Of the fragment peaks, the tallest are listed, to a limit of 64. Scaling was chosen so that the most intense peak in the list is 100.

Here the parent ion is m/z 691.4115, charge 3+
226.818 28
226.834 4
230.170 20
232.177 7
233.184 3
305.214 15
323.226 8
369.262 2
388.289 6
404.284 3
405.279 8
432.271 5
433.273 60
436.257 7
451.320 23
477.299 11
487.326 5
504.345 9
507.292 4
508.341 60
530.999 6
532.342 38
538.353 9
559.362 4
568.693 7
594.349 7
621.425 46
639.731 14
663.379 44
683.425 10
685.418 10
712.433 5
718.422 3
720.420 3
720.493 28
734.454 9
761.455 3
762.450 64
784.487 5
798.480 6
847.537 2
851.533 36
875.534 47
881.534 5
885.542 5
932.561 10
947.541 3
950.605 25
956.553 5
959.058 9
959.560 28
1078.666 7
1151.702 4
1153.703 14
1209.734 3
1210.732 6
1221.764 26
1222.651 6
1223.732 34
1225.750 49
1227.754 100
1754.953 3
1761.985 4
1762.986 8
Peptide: (tmtpro)-K(tmtpro)TDAYTVFSK(tmtpro)
Chance of being right: 90%
Modifications: a TMTpro tag on the N-terminus, a TMTpro tag on K1 and a TMTpro tag on K10
Chemical formula: C77[13C]21H157N15[15N]6O26
Monoisotopic mass: 2071.2135 Da
Matched intensity: 8%
Backbone bonds with an ion: 7 of 9
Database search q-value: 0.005
Order not fixed by the main ion series: T2-D3, A4-Y5
Interpreted peaks: 305.214 -> whole tag | 369.262 -> b1^2 | 451.320 -> y1 | 477.299 -> b3^2 | 538.353 -> y2 | 594.349 -> b5^2 | 685.418 -> y3 | 784.487 -> y4 | 885.542 -> y5
Probably co-isolated: (tmtpro)-QVMVIGK(tmtpro) [z=2] - 508.341 -> y2 | 532.342 -> b2 | 621.425 -> y3 | 663.379 -> b3 | 720.493 -> y4 | 762.450 -> b4 | 851.533 -> y5 | 875.534 -> b5 | 932.561 -> b6 | 950.605 -> y6

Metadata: Digestion enzyme: trypsin. The mass spectrometer was Orbitrap Fusion Lumos.